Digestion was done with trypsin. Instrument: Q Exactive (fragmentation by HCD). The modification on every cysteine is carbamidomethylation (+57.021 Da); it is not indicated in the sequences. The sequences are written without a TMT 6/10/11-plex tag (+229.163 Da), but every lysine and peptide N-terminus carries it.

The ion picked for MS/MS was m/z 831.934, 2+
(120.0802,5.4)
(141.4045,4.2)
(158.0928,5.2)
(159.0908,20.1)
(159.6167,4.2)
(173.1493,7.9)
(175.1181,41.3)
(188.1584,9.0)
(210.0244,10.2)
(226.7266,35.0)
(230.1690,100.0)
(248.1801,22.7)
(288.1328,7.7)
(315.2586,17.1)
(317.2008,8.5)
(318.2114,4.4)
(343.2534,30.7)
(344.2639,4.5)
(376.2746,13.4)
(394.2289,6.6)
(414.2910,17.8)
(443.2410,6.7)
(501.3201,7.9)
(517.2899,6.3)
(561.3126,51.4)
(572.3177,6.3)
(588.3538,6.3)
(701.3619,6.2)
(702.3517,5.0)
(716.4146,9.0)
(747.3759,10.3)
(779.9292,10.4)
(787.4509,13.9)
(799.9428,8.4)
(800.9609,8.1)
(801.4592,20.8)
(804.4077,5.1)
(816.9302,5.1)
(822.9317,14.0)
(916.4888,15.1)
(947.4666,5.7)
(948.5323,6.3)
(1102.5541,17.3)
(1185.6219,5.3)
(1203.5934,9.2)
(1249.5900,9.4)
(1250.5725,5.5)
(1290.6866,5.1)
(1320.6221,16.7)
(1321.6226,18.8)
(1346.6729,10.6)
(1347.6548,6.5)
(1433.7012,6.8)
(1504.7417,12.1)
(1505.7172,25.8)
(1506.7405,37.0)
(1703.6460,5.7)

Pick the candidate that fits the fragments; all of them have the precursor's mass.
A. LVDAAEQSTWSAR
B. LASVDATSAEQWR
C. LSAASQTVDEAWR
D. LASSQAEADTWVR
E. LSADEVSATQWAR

Choice D (LASSQAEADTWVR). Matched ions (b and y): 3 for A, 6 for B, 6 for C, 15 for D and 4 for E.

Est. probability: 0.99
Identified fragments: 158.0928 y1-NH3 | 159.0908 Imm-W | 175.1181 y1 | 230.1690 cleaved tag | 288.1328 internal TW | 315.2586 a1 | 343.2534 b1 | 414.2910 b2 | 443.2410 y3-NH3 | 501.3201 b3 | 561.3126 y4 | 588.3538 b4 | 716.4146 b5 | 747.3759 y6 | 787.4509 b6 | 822.9317 precursor-H2O²⁺ | 916.4888 b7 | 947.4666 y8 | 1102.5541 b9 | 1203.5934 b10 | 1249.5900 y11 | 1250.5725 y11 13C | 1320.6221 y12 | 1321.6226 y12 13C